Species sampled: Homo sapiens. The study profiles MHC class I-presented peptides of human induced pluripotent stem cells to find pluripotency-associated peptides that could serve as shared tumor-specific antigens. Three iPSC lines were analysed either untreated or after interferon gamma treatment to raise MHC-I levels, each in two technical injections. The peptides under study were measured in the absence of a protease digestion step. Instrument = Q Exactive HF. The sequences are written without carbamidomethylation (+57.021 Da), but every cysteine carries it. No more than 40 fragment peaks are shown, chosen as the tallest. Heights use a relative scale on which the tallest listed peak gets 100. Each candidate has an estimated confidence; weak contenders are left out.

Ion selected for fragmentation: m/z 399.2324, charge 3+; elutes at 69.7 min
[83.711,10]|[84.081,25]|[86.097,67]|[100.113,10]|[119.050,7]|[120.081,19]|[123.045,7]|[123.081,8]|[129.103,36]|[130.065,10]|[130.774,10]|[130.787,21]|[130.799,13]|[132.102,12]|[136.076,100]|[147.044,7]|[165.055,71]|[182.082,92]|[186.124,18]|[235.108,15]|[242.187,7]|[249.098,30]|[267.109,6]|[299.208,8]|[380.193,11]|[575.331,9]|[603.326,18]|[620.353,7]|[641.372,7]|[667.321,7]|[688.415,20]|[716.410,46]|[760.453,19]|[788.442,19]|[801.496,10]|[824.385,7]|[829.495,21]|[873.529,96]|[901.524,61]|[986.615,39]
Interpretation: GKIADRFLLY (99%)
PTMs: none; Molecular formula: C57H90N14O14; Theoretical neutral mass: 1194.6761 Da; Organism: Homo sapiens; Order not fixed by the main ion series: G1-K2, A4-R6
Marked peaks: imm. Y (136.076) | a8 (873.529) | y1 (182.082) | imm. L/I (86.097) | b8 (901.524) | imm. K-NH3 (84.081) | imm. F (120.081) | a7 (760.453) | b7 (788.442) | b2 (186.124) | b3 (299.208) | b6 (641.372)